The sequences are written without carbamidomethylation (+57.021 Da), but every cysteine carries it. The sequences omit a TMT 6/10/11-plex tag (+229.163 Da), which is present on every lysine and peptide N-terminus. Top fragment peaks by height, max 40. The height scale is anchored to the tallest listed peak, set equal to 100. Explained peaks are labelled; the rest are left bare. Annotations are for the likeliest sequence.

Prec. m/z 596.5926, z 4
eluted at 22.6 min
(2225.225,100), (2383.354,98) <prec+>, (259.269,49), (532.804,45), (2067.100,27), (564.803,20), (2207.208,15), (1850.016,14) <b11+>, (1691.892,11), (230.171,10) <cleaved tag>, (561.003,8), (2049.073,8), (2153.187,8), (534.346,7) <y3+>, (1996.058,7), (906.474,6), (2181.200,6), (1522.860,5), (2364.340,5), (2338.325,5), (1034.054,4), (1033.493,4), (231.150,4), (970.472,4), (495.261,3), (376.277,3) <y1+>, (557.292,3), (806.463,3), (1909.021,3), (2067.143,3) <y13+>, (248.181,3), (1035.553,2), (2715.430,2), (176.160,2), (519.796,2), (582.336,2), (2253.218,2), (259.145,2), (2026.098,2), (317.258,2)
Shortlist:
- SGTETEKGKEDGTK (60%)
- something unlisted (40%)

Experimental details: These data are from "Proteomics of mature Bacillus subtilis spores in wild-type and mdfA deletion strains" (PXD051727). Species of origin: Bacillus subtilis PY79. Recorded for this sample: strain: PY79; material: mature spores; extract: high pH reversed-phase peptide fraction; fraction: 3. The proteins were cleaved with trypsin. Instrument of acquisition: Orbitrap Fusion.